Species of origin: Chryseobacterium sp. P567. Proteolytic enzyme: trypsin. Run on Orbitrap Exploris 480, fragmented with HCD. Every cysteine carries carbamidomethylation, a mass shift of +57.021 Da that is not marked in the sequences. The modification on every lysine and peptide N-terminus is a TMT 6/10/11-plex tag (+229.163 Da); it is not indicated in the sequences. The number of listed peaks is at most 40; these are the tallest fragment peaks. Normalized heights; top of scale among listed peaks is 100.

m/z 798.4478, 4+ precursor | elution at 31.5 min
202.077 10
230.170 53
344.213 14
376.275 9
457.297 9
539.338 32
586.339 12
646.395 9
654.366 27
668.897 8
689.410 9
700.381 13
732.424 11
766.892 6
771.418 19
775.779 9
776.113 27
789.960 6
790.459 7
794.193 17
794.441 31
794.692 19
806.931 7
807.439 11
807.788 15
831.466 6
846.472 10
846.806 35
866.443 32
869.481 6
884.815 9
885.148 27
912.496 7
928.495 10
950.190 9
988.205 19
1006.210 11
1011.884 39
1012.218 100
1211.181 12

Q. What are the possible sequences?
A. NLENAPEEEKIELKPDDYK (99%)

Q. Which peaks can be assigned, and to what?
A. 230.17 is whole tag | 344.21 is b1+ | 376.28 is y1+ | 457.30 is b2+ | 539.34 is y2+ | 586.34 is b3+ | 654.37 is y3+ | 668.90 is y7++ | 700.38 is b4+ | 771.42 is b5+ | 775.78 is b14+++ | 789.96 is y9++ | 790.46 is y9++ isotope | 794.19 is prec-NH3++++ | 794.44 is prec-NH3++++ isotope | 794.69 is prec-NH3++++ 2nd isotope | 806.93 is b10++ | 807.44 is b10++ isotope | 846.47 is b16+++ | 866.44 is y5+ | 884.82 is b17+++ | 885.15 is b17+++ isotope

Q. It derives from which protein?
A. Uncharacterized protein (EU348_12460, A0A411DNK4, Chryseobacterium indologenes), residues 274 to 292; it is shared, with other genes numbering 1.